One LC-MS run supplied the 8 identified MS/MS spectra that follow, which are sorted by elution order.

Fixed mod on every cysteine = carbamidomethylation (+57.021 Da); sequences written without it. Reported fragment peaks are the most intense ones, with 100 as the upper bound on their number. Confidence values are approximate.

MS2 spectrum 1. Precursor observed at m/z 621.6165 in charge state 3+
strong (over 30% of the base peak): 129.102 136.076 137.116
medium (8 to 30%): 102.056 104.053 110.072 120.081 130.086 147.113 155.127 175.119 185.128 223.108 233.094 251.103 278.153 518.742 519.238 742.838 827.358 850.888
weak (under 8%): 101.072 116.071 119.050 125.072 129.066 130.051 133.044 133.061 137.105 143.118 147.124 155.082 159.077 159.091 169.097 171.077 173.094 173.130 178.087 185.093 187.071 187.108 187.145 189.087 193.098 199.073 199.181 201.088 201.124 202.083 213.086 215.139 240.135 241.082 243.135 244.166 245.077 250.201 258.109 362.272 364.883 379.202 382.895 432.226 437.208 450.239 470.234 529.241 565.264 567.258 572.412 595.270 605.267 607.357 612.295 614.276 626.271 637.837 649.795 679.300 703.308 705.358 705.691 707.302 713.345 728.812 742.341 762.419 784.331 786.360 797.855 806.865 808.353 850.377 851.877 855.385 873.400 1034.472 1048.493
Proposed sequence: YSEKQERN(deam)FDDATMK
Estimated probability: 0.95
Also possible: YSEKQ(deam)ERNFDDATMK (prob. 0.05)
Same sequence; the site is what is uncertain.
Fragment annotation (top candidate): imm Q (101.072) | imm E (102.056) | imm M (104.053) | imm F (120.081) | y1-H2O (129.102) | y1-NH3 (130.086) | imm Y (136.076) | y1 (147.113) | AT-H2O internal (155.082) | DA-CO internal (159.077) | AT internal (173.094) | DA internal (187.071) | a2 (223.108) | b2-H2O (233.094) | b2 (251.103) | QE internal (258.109) | y2 (278.153) | y3 (379.202) | y4-H2O (432.226) | y4 (450.239) | b8++ (518.742) | QERN(deam) internal (529.241) | y5 (565.264) | y14+++ (567.258) | y10-H2O++ (605.267) | y10++ (614.276) | b10++ (649.795) | b11++ (707.302) | y12++ (742.341) | b13-H2O++ (784.331) | y13-H2O++ (797.855) | y13++ (806.865) | y7 (827.358) | y14++ (850.377)

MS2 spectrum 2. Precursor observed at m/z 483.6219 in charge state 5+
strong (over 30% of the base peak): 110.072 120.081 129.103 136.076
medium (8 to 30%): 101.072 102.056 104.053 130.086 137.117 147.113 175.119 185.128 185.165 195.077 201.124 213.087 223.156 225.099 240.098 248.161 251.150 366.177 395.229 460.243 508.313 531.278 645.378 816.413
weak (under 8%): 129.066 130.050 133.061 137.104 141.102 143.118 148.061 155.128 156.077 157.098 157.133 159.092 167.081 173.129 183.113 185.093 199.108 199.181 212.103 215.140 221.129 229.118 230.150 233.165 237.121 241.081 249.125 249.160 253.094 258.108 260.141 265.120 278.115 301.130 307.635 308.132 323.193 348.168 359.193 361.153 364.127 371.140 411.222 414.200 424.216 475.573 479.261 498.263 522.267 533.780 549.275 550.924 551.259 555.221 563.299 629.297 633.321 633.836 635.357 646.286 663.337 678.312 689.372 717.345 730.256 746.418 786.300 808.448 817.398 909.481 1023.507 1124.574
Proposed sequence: QEMKDDQDHYTNTYHIFTK
Estimated probability: 0.99
Fragment annotation: a1 (101.072) | imm E (102.056) | imm M (104.053) | imm H (110.072) | imm F (120.081) | y1-H2O (129.103) | y1-NH3 (130.086) | imm Y (136.076) | y1 (147.113) | FT-CO internal (221.129) | HI-CO internal (223.156) | DH-CO internal (225.099) | y2-H2O (230.150) | b2-H2O (240.098) | b2-NH3 (241.081) | y2 (248.161) | FT internal (249.125) | HI internal (251.150) | DH internal (253.094) | b2 (258.108) | MK internal (260.141) | YT internal (265.120) | HY internal (301.130) | b5-H2O++ (307.635) | y5++ (323.193) | a3 (361.153) | b3-H2O (371.140) | y3 (395.229) | y11+++ (475.573) | y4 (508.313) | b9-H2O++ (555.221) | y5 (645.378) | y6 (808.448) | y7 (909.481) | y8 (1023.507) | y9 (1124.574)

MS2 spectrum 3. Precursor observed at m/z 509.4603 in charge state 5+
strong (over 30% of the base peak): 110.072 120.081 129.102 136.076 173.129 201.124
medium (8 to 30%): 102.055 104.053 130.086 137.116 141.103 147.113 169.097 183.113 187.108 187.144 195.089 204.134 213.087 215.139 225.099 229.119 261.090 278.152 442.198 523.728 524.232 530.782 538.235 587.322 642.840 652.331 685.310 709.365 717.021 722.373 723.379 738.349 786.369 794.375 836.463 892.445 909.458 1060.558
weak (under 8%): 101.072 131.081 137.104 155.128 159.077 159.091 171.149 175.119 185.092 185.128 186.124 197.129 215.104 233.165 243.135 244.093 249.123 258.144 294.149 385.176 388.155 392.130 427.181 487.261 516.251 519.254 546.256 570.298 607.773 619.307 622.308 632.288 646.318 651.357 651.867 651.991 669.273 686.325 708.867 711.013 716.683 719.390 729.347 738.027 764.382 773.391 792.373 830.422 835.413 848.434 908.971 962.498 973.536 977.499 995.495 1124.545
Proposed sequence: ISIEM(ox)HGTLEDQLSHLRQYEK
Estimated probability: 0.99
Fragment annotation: imm Q (101.072) | imm E (102.055) | imm M (104.053) | imm H (110.072) | y1-H2O (129.102) | y1-NH3 (130.086) | imm Y (136.076) | y1 (147.113) | a2 (173.129) | b2-H2O (183.113) | b2 (201.124) | y2-H2O (258.144) | y7++ (487.261) | y8++ (530.782) | y9++ (587.322) | y10-NH3++ (642.840) | y10++ (651.357) | y16+++ (651.991) | y11++ (708.867) | y11++ M+1 (709.365) | y5 (723.379) | y12-H2O++ (764.382) | y12++ (773.391) | y6 (836.463) | y15++ (908.971) | y7 (973.536) | y16++ (977.499) | y8 (1060.558)

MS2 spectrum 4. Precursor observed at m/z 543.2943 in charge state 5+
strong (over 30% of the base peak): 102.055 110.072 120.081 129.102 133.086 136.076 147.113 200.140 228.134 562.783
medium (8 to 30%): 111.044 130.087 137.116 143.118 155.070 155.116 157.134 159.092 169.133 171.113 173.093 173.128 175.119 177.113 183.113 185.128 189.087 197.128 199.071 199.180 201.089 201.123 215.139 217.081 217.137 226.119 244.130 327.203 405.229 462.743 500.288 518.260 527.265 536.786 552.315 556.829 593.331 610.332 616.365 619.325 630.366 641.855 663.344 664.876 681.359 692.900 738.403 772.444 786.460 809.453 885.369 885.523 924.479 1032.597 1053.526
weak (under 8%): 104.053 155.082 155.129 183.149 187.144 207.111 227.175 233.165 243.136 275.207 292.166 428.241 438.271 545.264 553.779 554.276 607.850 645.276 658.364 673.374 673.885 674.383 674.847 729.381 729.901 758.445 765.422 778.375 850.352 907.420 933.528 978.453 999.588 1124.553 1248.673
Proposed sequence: NLVKKCLELFTELAEDKENYKK
Estimated probability: 0.99
Fragment annotation: imm E (102.055) | imm F (120.081) | y1-H2O (129.102) | y1-NH3 (130.087) | imm Y (136.076) | y1 (147.113) | LA-CO internal (157.134) | AE-CO internal (173.093) | LA internal (185.128) | a2 (200.140) | AE internal (201.089) | LE-CO internal (215.139) | b2 (228.134) | LE internal (243.136) | DK internal (244.130) | y2 (275.207) | YK internal (292.166) | b3 (327.203) | y6++ (405.229) | y3 (438.271) | y7++ (462.743) | y8-H2O++ (518.260) | y8++ (527.265) | y4 (552.315) | y9-H2O++ (553.779) | y9-H2O++ M+1 (554.276) | y9++ (562.783) | y10++ (619.325) | y5-H2O (663.344) | b11-H2O++ (664.876) | b11++ (673.885) | b11++ M+1 (674.383) | y11-H2O++ (674.847) | y5 (681.359) | b12++ (738.403) | y6 (809.453) | y7 (924.479) | y8 (1053.526) | y9 (1124.553)

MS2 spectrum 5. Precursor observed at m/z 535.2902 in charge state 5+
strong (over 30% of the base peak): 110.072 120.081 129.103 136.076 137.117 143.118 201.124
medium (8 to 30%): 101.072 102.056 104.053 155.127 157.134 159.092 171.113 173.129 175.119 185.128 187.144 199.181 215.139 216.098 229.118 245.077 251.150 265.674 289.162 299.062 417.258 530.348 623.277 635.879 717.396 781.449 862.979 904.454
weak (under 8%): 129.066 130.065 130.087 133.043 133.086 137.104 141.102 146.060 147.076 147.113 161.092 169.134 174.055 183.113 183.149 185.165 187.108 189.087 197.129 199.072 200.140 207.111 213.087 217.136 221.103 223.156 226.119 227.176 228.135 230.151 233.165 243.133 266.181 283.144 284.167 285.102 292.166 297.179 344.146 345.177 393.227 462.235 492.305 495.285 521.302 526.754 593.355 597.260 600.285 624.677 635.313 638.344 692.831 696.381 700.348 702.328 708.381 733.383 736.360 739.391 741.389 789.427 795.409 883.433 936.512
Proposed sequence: TKDIEDVFYKYGAIRDIDLKNR
Estimated probability: 0.99
Fragment annotation: imm E (102.056) | imm F (120.081) | imm Y (136.076) | y1 (175.119) | b2 (230.151) | y4++ (265.674) | y2 (289.162) | EDV internal (344.146) | b3 (345.177) | y3 (417.258) | y13+++ (521.302) | y15+++ (624.677) | b6 (702.328) | y12++ (717.396) | y13++ (781.449) | y14++ (862.979) | y15++ (936.512)

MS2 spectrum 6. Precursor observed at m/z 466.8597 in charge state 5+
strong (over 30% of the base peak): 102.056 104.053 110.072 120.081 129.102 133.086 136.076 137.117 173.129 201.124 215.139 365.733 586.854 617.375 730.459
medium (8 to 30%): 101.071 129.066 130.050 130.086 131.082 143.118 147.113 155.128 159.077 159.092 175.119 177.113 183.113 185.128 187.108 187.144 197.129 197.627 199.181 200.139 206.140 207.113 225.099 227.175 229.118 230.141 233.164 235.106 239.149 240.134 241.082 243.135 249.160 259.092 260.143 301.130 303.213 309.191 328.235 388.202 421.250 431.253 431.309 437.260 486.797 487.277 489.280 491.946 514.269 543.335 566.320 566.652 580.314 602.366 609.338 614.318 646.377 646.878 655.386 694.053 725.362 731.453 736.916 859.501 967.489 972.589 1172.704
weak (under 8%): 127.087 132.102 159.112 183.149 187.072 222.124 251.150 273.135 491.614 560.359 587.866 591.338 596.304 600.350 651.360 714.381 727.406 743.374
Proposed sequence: MKQVEELYHSLLELGEKRK
Estimated probability: 0.99
Fragment annotation: imm Q (101.071) | imm E (102.056) | imm M (104.053) | imm H (110.072) | y1-H2O (129.102) | y1-NH3 (130.086) | imm Y (136.076) | y1 (147.113) | b2 (260.143) | y2 (303.213) | y5++ (309.191) | y6++ (365.733) | b3 (388.202) | y7-H2O++ (421.250) | y3 (431.309) | y11+++ (437.260) | y8++ (486.797) | y12+++ (491.614) | y12+++ M+1 (491.946) | y9++ (543.335) | y10++ (586.854) | y5-NH3 (600.350) | y5 (617.375) | y11-H2O++ (646.377) | y11-NH3++ (646.878) | y11++ (655.386) | y6 (730.459) | y12++ (736.916) | y7 (859.501) | y8 (972.589) | y10 (1172.704)

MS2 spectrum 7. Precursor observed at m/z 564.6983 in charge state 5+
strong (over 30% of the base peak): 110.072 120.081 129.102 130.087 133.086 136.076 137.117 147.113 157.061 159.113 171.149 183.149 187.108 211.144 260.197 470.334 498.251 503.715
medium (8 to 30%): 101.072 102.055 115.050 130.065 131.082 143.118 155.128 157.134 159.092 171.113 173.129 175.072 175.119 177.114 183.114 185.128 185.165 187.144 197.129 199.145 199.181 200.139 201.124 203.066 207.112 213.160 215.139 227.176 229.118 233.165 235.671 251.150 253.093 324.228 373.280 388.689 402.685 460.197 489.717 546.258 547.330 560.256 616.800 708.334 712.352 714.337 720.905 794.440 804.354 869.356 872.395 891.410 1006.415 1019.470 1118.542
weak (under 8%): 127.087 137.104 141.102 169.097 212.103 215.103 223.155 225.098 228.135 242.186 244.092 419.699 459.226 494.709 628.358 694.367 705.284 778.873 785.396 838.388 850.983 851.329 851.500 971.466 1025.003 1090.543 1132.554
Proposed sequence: SDVEDHSVHLLFSANRWEQVPLIK
Estimated probability: 0.90
Fragment annotation: imm Q (101.072) | imm E (102.055) | imm H (110.072) | imm F (120.081) | y1-H2O (129.102) | y1-NH3 (130.087) | y1 (147.113) | imm W (159.092) | a2 (175.072) | y3++ (187.144) | b2 (203.066) | y4++ (235.671) | y2-H2O (242.186) | y2 (260.197) | PLI internal (324.228) | y3 (373.280) | y4 (470.334) | b9-H2O++ (494.709) | b9++ (503.715) | b10++ (560.256) | b11++ (616.800) | b18+++ (708.334) | y12++ (720.905) | y13++ (794.440) | y14++ (850.983) | b8 (869.356) | b9 (1006.415)

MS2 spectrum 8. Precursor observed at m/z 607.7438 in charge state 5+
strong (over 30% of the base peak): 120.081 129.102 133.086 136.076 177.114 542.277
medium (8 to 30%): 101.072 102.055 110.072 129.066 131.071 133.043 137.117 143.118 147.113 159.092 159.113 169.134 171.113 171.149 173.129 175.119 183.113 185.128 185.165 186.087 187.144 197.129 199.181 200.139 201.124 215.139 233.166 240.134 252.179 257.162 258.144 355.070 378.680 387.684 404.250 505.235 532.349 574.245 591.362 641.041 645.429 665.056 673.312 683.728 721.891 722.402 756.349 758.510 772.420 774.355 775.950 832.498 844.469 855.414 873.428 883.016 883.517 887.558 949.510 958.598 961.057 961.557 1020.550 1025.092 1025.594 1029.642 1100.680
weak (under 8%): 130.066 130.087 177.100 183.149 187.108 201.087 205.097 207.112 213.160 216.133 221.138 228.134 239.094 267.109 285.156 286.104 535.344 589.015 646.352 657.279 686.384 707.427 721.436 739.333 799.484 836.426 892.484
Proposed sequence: SKDDQVTVIGAGVTLHEALAAAELLKKEK
Estimated probability: 0.99
Fragment annotation: imm Q (101.072) | imm E (102.055) | imm H (110.072) | y1-H2O (129.102) | y2-NH3++ (130.066) | y1-NH3 (130.087) | y1 (147.113) | GAG internal (186.087) | b2 (216.133) | AGV internal (228.134) | y2-H2O (258.144) | GAGV internal (285.156) | b7-H2O++ (378.680) | b7++ (387.684) | y3 (404.250) | y4 (532.349) | b5 (574.245) | y16+++ (589.015) | y18+++ (641.041) | y5 (645.429) | b6 (673.312) | y20+++ (683.728) | y13++ (707.427) | y21+++ (721.436) | b7-H2O (756.349) | y6 (758.510) | b7 (774.355) | y14++ (775.950) | y15++ (832.498) | b8-H2O (855.414) | b8 (873.428) | y16++ (883.016) | y16++ M+1 (883.517) | y7 (887.558) | y8 (958.598) | y18++ (961.057) | y18++ M+1 (961.557) | y20++ (1025.092) | y20++ M+1 (1025.594) | y9 (1029.642) | y10 (1100.680)

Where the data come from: Source organism: Homo sapiens. Proteins were proteolysed with trypsin. Method used for fragmentation: HCD.